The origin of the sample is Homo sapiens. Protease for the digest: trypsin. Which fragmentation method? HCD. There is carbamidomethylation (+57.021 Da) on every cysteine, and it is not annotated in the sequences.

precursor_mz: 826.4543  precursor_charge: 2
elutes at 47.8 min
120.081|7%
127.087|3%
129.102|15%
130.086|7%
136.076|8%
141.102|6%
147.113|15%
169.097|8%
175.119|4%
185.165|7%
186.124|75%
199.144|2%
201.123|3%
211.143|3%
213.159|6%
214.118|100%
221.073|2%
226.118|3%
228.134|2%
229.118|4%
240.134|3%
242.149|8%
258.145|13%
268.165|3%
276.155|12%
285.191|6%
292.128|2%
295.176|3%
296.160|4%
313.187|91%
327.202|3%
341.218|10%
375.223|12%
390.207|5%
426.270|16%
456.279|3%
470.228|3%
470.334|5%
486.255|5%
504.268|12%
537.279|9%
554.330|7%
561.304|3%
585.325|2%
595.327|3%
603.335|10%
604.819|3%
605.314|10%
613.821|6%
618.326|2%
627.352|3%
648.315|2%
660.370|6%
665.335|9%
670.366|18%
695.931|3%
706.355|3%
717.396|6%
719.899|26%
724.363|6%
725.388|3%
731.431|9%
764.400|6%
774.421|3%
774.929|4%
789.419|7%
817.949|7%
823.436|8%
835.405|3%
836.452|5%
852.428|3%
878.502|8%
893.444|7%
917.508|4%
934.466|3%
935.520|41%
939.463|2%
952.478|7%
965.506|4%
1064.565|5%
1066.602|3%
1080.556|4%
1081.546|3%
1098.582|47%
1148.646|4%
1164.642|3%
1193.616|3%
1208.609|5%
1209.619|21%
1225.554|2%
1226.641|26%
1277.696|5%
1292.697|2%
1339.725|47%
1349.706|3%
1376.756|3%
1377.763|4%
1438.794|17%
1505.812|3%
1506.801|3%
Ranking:
- NVVLQYGFKVEVEK	almost certain, 99%
Elemental formula: C77H122N18O22; Theoretical neutral mass: 1650.8981 Da; Intensity explained: 80%; Cleavages seen: 12 of 13; Species: Homo sapiens; Residues whose order the peaks leave open: N1-V2
Peak assignments: imm(F) (120.081); y1-H2O (129.102); y1-NH3 (130.086); imm(Y) (136.076); y1 (147.113); VL-CO internal (185.165); a2 (186.124); VV internal (199.144); VE-CO internal (201.123); VL internal (213.159); b2 (214.118); VE internal (229.118); LQ internal (242.149); y2-H2O (258.145); y2 (276.155); a3 (285.191); QY internal (292.128); b3-H2O (295.176); b3-NH3 (296.160); b3 (313.187); VLQ internal (341.218); y3 (375.223); b4 (426.270); KVEV internal (456.279); y4-H2O (486.255); y4 (504.268); b5 (554.330); y5-H2O (585.325); y5 (603.335); y10-H2O^2+ (604.819); y10-NH3^2+ (605.314); y10^2+ (613.821); y11^2+ (670.366); b6 (717.396); y12^2+ (719.899); y6 (731.431); b7 (774.421); precursor-NH3^2+ (817.949); y7 (878.502); y8-H2O (917.508); y8 (935.520); y9 (1098.582); b10 (1148.646); y10-NH3 (1209.619); y10 (1226.641); b11 (1277.696); y11 (1339.725); b12 (1376.756); b12 M+1 (1377.763); y12 (1438.794); b13 (1505.812)